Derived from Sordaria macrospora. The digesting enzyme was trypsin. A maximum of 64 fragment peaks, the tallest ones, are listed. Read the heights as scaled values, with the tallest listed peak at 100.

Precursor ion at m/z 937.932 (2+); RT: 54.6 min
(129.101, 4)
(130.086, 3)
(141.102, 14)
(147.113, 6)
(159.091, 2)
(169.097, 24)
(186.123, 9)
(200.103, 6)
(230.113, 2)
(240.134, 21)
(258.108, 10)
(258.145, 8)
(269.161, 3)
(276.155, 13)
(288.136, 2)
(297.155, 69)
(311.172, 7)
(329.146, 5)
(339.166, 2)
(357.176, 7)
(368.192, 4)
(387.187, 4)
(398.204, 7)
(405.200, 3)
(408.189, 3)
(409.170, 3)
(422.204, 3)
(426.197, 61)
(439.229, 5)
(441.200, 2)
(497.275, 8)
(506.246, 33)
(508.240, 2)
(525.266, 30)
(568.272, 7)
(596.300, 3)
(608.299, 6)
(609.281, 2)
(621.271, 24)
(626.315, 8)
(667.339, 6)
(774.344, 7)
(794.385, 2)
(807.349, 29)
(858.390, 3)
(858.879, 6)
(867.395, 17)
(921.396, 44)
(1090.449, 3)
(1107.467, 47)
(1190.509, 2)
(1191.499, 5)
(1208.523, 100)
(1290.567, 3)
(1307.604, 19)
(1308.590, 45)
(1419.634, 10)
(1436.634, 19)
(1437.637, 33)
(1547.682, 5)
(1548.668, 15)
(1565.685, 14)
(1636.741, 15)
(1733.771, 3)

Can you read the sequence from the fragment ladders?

The neutral mass of the precursor (m/z 937.932, 2+) is 1873.849 Da.

y series from the C-terminal end, starting value H2O + H+ (19.018):
y1 147.113: +128.095 = K
y2 276.155: +129.042 = E
y3 405.200: +129.045 = E
y4 506.246: +101.046 = T
y5 621.271: +115.025 = D
y6 807.349: +186.078 = W
y7 921.396: +114.047 = N
y8 1107.467: +186.071 = W
y9 1208.523: +101.056 = T
y10 1307.604: +99.081 = V
y11 1436.634: +129.030 = E
Intact peptide (MH+) less the final y ion: 438.22 = a stretch of undetermined residues

In the b series, reading runs from the N-terminus and begins at a proton (1.007):
b? 240.134: +239.127 = a stretch of undetermined residues
b? 311.172: +71.038 = A
b? 439.229: +128.057 = Q
b? 568.272: +129.043 = E
b? 667.339: +99.067 = V

Together the steps give [gap 239.127]AQEVTWNWDTEEK, with each open stretch written as its mass.

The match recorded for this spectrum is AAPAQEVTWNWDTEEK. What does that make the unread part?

The gap of 239.127 is AAP, calculated 239.127.
The peptide's calculated mass is 1873.848 Da.

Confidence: firm
Marked peaks:
1208.52	y9
297.16	internal PAQ
426.20	internal PAQE
1107.47	y8
921.40	y7
1437.64	y11 iso1
506.25	y4
525.27	internal PAQEV
807.35	y6
621.27	y5
169.10	internal AP
240.13	b3
1436.63	y11
1307.60	y10
141.10	internal AP-CO
276.16	y2
258.11	internal QE
258.15	y2-H2O
626.32	internal PAQEVT
311.17	b4
774.34	y12-NH3(2+)
568.27	b6
357.18	internal QEV
667.34	b7
147.11	y1
200.10	internal AQ
1191.50	y9-NH3
329.15	internal AQE
439.23	b5
1547.68	y12-NH3
387.19	y3-H2O
129.10	y1-H2O
368.19	internal APAQ
1290.57	y10-NH3
1090.45	y8-NH3
405.20	y3
422.20	b5-NH3
858.39	y14-NH3(2+)
130.09	y1-NH3
339.17	internal QEV-H2O
1190.51	y9-H2O
230.11	internal QE-CO
288.14	internal TW
159.09	Imm-W